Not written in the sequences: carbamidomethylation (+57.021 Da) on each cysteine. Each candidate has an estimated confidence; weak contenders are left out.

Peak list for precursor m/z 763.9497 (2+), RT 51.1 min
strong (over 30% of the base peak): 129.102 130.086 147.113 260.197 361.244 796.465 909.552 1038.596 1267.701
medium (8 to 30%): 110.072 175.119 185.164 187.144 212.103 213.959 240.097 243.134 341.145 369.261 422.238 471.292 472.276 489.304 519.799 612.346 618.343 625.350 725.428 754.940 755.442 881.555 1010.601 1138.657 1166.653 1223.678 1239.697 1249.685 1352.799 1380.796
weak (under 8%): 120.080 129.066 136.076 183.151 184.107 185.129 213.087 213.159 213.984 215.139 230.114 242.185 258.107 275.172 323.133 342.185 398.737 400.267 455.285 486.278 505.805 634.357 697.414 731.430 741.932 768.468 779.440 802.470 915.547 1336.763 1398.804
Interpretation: VIRNELALEQTLK (0.50) or VLRNELALEQTLK (0.50)
The I/L forms fit the peaks equally well.
Precursor neutral mass: 1525.885 Da
Peak assignments under the best match:
- y1-H2O, 129.102
- y1-NH3, 130.086
- y1, 147.113
- internal LA, 185.129
- a2, 185.164
- internal TL-CO, 187.144
- internal QT-H2O, 212.103
- b2, 213.159
- internal TL, 215.139
- internal QT, 230.114
- internal EQ-H2O, 240.097
- y2-H2O, 242.185
- internal EL, 243.134
- internal EQ, 258.107
- y2, 260.197
- y3, 361.244
- b3, 369.261
- b7 2+, 398.737
- b8 2+, 455.285
- y4-H2O, 471.292
- y4-NH3, 472.276
- y4, 489.304
- b9 2+, 519.799
- b5, 612.346
- y5, 618.343
- b11-H2O 2+, 625.350
- b11 2+, 634.357
- b6, 725.428
- y6, 731.430
- p-H2O 2+, 754.940
- p-NH3 2+, 755.442
- a7, 768.468
- b7-NH3, 779.440
- b7, 796.465
- y7, 802.470
- a8, 881.555
- b8, 909.552
- y8, 915.547
- a9, 1010.601
- b9, 1038.596
- a10, 1138.657
- b10, 1166.653
- a11, 1239.697
- b11-H2O, 1249.685
- b11, 1267.701
- b12, 1380.796

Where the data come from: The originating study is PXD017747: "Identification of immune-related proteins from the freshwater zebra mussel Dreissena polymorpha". Sample source (organism): Dreissena polymorpha. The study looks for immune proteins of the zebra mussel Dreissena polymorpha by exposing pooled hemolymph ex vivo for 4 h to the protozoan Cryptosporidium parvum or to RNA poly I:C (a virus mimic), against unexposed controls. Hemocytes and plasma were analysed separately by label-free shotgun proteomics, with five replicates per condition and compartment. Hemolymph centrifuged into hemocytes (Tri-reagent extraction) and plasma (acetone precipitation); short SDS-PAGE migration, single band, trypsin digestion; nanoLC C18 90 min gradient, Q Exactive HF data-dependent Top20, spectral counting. Protein cleavage by trypsin. Instrument = Q Exactive HF.